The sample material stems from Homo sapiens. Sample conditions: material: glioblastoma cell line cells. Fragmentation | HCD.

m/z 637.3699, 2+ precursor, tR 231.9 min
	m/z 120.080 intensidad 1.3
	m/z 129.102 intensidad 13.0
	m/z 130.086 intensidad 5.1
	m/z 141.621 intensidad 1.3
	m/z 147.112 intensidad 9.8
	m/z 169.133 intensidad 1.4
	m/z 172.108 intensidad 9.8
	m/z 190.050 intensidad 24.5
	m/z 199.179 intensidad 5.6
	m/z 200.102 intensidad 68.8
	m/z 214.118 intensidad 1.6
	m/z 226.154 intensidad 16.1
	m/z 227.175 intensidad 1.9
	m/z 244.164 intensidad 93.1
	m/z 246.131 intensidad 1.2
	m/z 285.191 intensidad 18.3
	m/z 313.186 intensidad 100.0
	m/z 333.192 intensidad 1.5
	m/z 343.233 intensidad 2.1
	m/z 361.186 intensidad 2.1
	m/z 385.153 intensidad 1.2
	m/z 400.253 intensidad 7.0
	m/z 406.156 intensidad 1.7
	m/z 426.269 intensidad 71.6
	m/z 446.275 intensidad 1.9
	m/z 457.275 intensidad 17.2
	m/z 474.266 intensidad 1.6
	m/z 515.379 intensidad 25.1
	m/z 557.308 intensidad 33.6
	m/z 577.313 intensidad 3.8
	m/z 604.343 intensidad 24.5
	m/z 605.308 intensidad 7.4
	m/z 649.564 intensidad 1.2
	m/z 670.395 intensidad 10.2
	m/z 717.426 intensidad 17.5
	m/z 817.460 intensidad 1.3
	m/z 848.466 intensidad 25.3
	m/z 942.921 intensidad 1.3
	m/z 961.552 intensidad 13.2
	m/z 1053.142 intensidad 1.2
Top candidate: (carb)-GVLLMLFGGVPK, probability 0.99
PTMs: carbamylation on the N-terminus | Formula: C60H100N14O14S | Intensity explained: 88% | Protein match: DNA replication licensing factor MCM6 (MCM6, Q14566) | Taxon: Homo sapiens | Neutral mass: 1272.725 Da | Order taken from the database: G1-V2
Annotated peaks: 120.080 is imm(F) | 129.102 is y1-H2O | 130.086 is y1-NH3 | 147.112 is y1 | 172.108 is a2 | 199.179 is internal-LL-CO | 200.102 is b2 | 214.118 is internal-GGV | 226.154 is y2-H2O | 227.175 is internal-LL | 244.164 is y2 | 285.191 is a3 | 313.186 is b3 | 343.233 is y3 | 361.186 is internal-FGGV | 400.253 is y4 | 426.269 is b4 | 457.275 is y5 | 557.308 is b5 | 604.343 is y6 | 670.395 is b6 | 717.426 is y7 | 817.460 is b7 | 848.466 is y8 | 961.552 is y9